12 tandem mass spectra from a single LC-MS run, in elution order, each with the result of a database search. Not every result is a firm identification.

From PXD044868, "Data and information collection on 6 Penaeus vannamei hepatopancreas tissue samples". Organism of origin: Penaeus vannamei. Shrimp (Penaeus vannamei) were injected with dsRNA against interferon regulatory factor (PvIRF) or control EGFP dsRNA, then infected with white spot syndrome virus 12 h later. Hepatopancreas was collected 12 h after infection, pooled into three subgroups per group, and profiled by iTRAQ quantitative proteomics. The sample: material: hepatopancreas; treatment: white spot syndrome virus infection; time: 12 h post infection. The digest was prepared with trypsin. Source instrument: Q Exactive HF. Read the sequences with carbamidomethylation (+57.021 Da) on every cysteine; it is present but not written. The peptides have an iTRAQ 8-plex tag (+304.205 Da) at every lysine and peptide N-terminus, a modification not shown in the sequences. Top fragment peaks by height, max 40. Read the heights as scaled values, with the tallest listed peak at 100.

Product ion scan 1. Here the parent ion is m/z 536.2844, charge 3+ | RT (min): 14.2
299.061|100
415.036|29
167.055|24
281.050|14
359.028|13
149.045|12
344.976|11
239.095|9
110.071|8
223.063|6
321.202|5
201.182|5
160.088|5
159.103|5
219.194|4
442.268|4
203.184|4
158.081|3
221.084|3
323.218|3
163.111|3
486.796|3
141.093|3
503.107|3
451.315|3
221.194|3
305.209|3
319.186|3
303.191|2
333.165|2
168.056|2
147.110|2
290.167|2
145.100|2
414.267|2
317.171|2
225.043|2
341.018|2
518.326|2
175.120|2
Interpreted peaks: 451.315 -> y1 +K, 442.268 -> b1 +H, 290.167 -> b2++ +H, 110.071 -> immonium H
Interpretation: HHYDSPDK
Est. probability: 0.90
Precursor error: -2.9 ppm; Bond coverage: 3 of 7; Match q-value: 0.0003; Measured neutral mass: 1605.831 Da; Residues the ladder does not order: Y3-D7

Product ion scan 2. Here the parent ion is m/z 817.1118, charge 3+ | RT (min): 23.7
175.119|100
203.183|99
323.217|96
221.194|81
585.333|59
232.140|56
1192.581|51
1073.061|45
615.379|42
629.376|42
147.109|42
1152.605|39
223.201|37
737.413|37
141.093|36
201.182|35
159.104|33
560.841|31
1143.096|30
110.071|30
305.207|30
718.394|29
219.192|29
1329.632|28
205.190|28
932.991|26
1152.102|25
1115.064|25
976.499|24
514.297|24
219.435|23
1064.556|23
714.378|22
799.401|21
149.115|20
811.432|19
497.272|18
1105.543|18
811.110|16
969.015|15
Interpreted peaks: 175.119 -> y1 +R, 514.297 -> y4 +PLE, 585.333 -> y5 +A, 714.378 -> y6 +E, 976.499 -> y8 +YV, 1105.543 -> y9 +E, 1192.581 -> y10 +S, 1329.632 -> y11 +H, 560.841 -> b6++, 629.376 -> b7++ +H, 737.413 -> b9++ +SE, 932.991 -> b12++ +YVE, 497.272 -> y4-NH3, 811.110 -> p-H2O+++, 811.432 -> p-NH3+++, 110.071 -> immonium H
Interpretation: KASGPAHSEYVEAPLER
Est. probability: 0.99
Precursor error: -3.5 ppm; Bond coverage: 8 of 16; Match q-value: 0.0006; Measured neutral mass: 2448.314 Da; Residues the ladder does not order: K1-A6, Y10-V11, P14-E16

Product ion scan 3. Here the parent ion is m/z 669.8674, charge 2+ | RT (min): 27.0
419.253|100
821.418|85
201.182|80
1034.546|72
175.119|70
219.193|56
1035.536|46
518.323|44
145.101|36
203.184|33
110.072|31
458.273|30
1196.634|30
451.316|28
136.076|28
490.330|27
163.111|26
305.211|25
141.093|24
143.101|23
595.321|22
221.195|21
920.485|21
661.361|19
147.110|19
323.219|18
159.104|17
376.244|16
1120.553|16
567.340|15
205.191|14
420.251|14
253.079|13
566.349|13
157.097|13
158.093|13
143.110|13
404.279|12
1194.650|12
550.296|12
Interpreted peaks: 175.119 -> y1 +R, 595.321 -> y5, 821.418 -> y7 +PE, 920.485 -> y8 +V, 419.253 -> b1 +N, 518.323 -> b2 +V, 158.093 -> y1-NH3, 490.330 -> a2, 661.361 -> p-NH3++, 136.076 -> immonium Y, 305.211 -> cleaved tag
Interpretation: NVPEYAVSR
Est. probability: 0.98
Precursor error: -3.3 ppm; Bond coverage: 4 of 8; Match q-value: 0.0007; Measured neutral mass: 1337.720 Da; Residues the ladder does not order: P3-E4, Y5-S8

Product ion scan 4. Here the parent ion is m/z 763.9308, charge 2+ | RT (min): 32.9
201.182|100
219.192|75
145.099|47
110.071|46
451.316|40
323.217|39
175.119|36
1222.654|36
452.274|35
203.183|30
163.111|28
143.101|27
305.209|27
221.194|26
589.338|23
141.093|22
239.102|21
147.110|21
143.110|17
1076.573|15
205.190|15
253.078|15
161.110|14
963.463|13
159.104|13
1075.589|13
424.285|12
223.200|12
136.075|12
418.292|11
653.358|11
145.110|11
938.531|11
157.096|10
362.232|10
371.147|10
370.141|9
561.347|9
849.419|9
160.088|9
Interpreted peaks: 451.316 -> y1 +K, 938.531 -> y5, 1075.589 -> y6 +H, 589.338 -> b2 +FH, 849.419 -> b4 +ME, 963.463 -> b5 +N, 424.285 -> a1, 561.347 -> a2, 110.071 -> immonium H, 305.209 -> cleaved tag
Interpretation: FHMENIK
Est. probability: 0.99
Precursor error: -4.3 ppm; Bond coverage: 5 of 6; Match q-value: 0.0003; Measured neutral mass: 1525.847 Da; Residues the ladder does not order: M3-E4

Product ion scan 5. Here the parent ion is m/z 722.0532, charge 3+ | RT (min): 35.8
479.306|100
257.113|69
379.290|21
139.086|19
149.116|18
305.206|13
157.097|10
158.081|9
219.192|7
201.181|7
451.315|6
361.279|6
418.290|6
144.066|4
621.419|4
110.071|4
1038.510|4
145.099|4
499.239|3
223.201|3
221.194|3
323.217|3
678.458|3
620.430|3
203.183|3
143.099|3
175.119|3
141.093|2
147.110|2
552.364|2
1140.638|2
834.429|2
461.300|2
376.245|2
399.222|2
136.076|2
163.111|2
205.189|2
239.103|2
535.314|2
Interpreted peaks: 451.315 -> y1 +K, 552.364 -> y2 +T, 376.245 -> b1 +A, 834.429 -> b5, 1038.510 -> b7 +FG
Interpretation: ANNTEFGLASGVM(ox)TK
Est. probability: 0.90
Precursor error: -3.6 ppm; Bond coverage: 5 of 14; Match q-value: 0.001; Measured neutral mass: 2163.138 Da; Residues the ladder does not order: N2-E5, F6-G7, L8-M13

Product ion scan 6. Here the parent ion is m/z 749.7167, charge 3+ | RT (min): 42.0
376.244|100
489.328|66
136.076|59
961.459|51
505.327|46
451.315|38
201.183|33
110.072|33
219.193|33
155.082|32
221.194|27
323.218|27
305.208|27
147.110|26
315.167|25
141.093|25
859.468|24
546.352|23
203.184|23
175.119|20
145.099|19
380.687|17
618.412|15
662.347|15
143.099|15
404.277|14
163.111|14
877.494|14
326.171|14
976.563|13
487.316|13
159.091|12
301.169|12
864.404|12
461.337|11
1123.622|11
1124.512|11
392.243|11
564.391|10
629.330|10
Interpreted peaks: 175.119 -> y1 +R, 662.347 -> y6, 864.404 -> y8 +SD, 961.459 -> y9 +P, 1124.512 -> y10 +Y, 392.243 -> b1 +S, 505.327 -> b2 +I, 877.494 -> b6, 976.563 -> b7 +V, 1123.622 -> b8 +F, 487.316 -> b2-H2O, 136.076 -> immonium Y
Interpretation: SIPSSTVFYPSDAVSTER
Est. probability: 0.99
Precursor error: -4.0 ppm; Bond coverage: 9 of 17; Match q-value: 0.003; Measured neutral mass: 2246.128 Da; Residues the ladder does not order: P3-T6, S11-D12, A13-E17

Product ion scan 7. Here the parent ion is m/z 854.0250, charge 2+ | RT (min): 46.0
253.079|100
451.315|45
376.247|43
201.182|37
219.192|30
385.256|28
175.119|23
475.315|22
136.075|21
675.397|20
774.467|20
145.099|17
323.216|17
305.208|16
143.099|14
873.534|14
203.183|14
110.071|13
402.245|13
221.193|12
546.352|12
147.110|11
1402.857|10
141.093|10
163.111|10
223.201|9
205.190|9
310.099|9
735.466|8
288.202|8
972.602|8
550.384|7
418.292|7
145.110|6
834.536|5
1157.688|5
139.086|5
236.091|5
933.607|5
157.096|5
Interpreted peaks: 451.315 -> y1 +K, 550.384 -> y2 +V, 735.466 -> y4 +NA, 834.536 -> y5 +V, 933.607 -> y6 +V, 376.247 -> b1 +A, 475.315 -> b2 +V, 546.352 -> b3 +A, 675.397 -> b4 +E, 774.467 -> b5 +V, 873.534 -> b6 +V, 972.602 -> b7 +V, 1157.688 -> b9 +NA
Interpretation: AVAEVVVNAVK
Est. probability: 0.90
Precursor error: -11.6 ppm; Bond coverage: 9 of 10; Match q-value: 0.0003; Measured neutral mass: 1706.035 Da; Residues the ladder does not order: N8-A9

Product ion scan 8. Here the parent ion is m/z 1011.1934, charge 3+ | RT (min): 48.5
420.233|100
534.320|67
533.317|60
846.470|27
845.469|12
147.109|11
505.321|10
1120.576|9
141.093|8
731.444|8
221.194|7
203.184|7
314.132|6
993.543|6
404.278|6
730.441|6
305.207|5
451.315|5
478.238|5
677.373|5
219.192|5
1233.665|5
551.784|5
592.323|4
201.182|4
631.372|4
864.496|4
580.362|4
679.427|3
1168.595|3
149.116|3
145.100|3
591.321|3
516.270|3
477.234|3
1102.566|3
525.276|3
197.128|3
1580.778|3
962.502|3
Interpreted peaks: 451.315 -> y1 +K, 580.362 -> y2 +E, 679.427 -> y3 +V, 1168.595 -> y8, 1580.778 -> y12, 404.278 -> b1 +V, 677.373 -> b4 +ASD, 962.502 -> b7 +LGD, 1120.576 -> b9 +SA, 1233.665 -> b10 +I, 1102.566 -> b9-H2O
Interpretation: VASDLGDSAIFAPTDVSSAEDVEK
Est. probability: 0.90
Precursor error: +2.9 ppm; Bond coverage: 10 of 23; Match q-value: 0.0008; Measured neutral mass: 3030.558 Da; Residues the ladder does not order: A2-D4, L5-D7, S8-A9, F11-A12, P13-V16, S17-D21

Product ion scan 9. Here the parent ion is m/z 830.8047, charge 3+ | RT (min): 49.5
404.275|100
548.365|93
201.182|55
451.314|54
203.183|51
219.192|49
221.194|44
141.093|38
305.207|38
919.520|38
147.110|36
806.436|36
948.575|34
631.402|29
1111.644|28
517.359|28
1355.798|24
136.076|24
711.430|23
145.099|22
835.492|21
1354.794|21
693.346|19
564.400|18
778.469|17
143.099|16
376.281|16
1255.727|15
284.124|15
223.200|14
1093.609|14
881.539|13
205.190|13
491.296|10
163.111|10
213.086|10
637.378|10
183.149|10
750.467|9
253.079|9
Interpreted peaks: 451.314 -> y1 +K, 491.296 -> b1 +W
Interpretation: WLSEEALKDDIMK
Est. probability: 0.60
Measured neutral mass: 2489.392 Da

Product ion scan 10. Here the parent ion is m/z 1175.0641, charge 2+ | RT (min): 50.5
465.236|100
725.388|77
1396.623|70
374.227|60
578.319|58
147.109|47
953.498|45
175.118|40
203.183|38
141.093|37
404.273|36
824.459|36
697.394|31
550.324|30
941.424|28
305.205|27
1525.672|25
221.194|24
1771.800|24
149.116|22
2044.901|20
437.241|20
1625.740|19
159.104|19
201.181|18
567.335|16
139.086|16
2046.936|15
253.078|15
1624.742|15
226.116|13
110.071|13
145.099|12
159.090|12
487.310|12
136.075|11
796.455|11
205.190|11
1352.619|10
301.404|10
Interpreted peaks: 175.118 -> y1 +R, 941.424 -> y7, 1396.623 -> y11, 1525.672 -> y12 +E, 1624.742 -> y13 +V, 1771.800 -> y14 +F, 465.236 -> b1 +C, 578.319 -> b2 +L, 725.388 -> b3 +F, 824.459 -> b4 +V, 953.498 -> b5 +E, 437.241 -> a1, 550.324 -> a2, 697.394 -> a3, 226.116 -> internal PQ, 136.075 -> immonium Y, 159.090 -> immonium W, 1625.740 -> y13 isotope
Interpretation: CLFVEPQTEGTWYQMR
Est. probability: 0.90
Precursor error: -4.2 ppm; Bond coverage: 7 of 15; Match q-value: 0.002; Measured neutral mass: 2348.114 Da; Residues the ladder does not order: P6-E9, G10-M15

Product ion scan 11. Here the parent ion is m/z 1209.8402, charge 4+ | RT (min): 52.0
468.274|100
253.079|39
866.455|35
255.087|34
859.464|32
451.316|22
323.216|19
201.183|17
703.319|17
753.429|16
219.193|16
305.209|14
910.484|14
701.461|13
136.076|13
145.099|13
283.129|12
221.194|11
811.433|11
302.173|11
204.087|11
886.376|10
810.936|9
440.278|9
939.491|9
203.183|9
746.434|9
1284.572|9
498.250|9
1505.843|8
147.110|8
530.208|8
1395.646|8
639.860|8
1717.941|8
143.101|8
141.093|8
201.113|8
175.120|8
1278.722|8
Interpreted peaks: 451.316 -> y1 +K, 701.461 -> y3 +HL, 1278.722 -> y8, 639.860 -> y8++, 1505.843 -> y11 +GVA, 753.429 -> y11++, 468.274 -> b1 +Y, 866.455 -> b5, 1395.646 -> b10, 440.278 -> a1, 530.208 -> internal PTDTD, 136.076 -> immonium Y
Interpretation: YPATEPTDTDQLDIFNSDDYQLLCPNGVAPVHEDHLK
Est. probability: 0.60
Measured neutral mass: 4835.332 Da

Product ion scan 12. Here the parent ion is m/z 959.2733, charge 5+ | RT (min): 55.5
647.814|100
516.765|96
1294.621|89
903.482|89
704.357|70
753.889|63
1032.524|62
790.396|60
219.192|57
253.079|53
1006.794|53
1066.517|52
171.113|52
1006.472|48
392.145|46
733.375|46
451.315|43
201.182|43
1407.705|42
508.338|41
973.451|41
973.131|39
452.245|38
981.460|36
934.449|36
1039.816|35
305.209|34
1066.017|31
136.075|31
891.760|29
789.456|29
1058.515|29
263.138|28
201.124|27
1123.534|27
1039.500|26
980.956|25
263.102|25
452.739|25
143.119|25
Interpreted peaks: 451.315 -> y1 +K, 508.338 -> y2 +G, 789.456 -> y5 +GSH, 980.956 -> y14++, 1066.017 -> y16++ +GL, 1123.534 -> y17++ +D, 891.760 -> y22+++, 934.449 -> y24+++ +GA, 1006.472 -> y26+++ +TD, 1039.500 -> y27+++ +V, 733.375 -> b4, 790.396 -> b5 +G, 903.482 -> b6 +L, 1032.524 -> b7 +E, 1294.621 -> b9 +FD, 1407.705 -> b10 +L, 143.119 -> internal GL-CO, 171.113 -> internal GL, 201.124 -> internal VT, 263.102 -> internal FD, 392.145 -> internal EFD, 136.075 -> immonium Y, 981.460 -> y14++ isotope, 1066.517 -> y16++ isotope
Interpretation: GNEQGLEFDLVVAVTDGAADAAVDGLHENTEFNHYGSHGK
Est. probability: 0.90
Precursor error: +0.8 ppm; Bond coverage: 16 of 39; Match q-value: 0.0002; Measured neutral mass: 4791.330 Da; Residues the ladder does not order: G1-Q4, F8-D9, V11-A13, T15-D16, G17-A18, A19-V23, G25-L26, H27-Y35, G36-H38